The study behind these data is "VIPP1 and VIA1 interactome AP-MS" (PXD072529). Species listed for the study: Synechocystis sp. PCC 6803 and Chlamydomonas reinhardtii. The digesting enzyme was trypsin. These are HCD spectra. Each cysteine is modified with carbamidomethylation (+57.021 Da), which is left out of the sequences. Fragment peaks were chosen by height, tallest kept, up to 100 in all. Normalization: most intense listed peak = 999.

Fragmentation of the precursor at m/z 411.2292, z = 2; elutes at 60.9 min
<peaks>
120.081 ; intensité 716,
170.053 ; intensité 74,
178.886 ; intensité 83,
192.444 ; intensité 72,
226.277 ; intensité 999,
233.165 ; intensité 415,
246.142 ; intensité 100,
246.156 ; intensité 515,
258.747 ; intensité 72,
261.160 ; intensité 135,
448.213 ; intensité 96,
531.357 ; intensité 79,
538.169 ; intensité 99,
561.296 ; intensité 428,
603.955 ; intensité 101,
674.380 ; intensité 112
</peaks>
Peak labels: {"immonium F": 120.081, "a2": 233.165, "y2": 246.156, "b2": 261.160, "y4": 448.213, "y5": 561.296, "y6": 674.380}
Proposed peptides: {"FLLSDAR": 0.95}
Precursor mass error: -0.6 ppm | Bonds covered: 4 of 6 | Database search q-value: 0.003 | Source protein: Slr1520 protein (slr1520, P73964) | Position in protein: 200-206 | Organism: Synechocystis sp. | Measured neutral mass: 820.444 Da | Residues whose order the peaks leave open: S4-D5, A6-R7